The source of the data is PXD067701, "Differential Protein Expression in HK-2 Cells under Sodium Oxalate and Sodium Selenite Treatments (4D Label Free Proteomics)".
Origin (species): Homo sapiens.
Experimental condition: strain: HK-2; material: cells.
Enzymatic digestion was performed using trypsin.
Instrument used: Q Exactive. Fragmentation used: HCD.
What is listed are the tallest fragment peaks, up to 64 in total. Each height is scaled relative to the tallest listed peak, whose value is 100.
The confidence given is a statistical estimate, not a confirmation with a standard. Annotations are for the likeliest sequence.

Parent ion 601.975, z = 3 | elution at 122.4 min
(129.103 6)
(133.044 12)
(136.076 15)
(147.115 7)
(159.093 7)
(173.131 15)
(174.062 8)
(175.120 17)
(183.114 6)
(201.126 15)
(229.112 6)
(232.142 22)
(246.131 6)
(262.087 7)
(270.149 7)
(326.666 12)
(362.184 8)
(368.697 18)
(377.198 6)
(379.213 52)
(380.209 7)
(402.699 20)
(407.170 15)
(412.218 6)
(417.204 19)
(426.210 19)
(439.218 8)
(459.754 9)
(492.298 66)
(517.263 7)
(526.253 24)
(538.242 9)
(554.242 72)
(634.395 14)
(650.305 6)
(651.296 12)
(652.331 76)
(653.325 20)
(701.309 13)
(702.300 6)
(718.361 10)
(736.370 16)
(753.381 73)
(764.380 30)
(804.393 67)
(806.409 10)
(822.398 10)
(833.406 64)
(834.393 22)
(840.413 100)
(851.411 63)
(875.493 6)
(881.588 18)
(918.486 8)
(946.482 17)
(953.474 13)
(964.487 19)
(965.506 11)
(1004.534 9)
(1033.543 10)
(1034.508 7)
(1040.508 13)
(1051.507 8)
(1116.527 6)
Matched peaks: C(cam) immonium (133.044); int LS-28 (173.131); y1 (175.120); int LS-18 (183.114); int LS (201.126); y2 (232.142); int TC[Carbamidomethyl] (262.087); y5^2 (326.666); y3-17 (362.184); y6^2 (377.198); y3 (379.213); b4 (407.170); b8-18^2 (417.204); b8^2 (426.210); y4 (492.298); b10-18^2 (517.263); b5 (554.242); b6 (651.296); y5 (652.331); y6 (753.381); b7 (764.380); y7-18 (822.398); b8-18 (833.406); y7 (840.413); b8 (851.411); b9-18 (946.482); b9 (964.487)
Interpretation: DGPHFPLSLSTC[Carbamidomethyl]LFGR
Certainty: 99%
Modified residues: carbamidomethylation on C12 | Intensity explained: 65% | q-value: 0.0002 | Protein match: Proliferation marker protein Ki-67 (MKI67, P46013) | Residues: 16-31 | Observed mass: 1802.903 Da | Termini: one end was not made by the enzyme | Order not shown by the fragments: D1-H4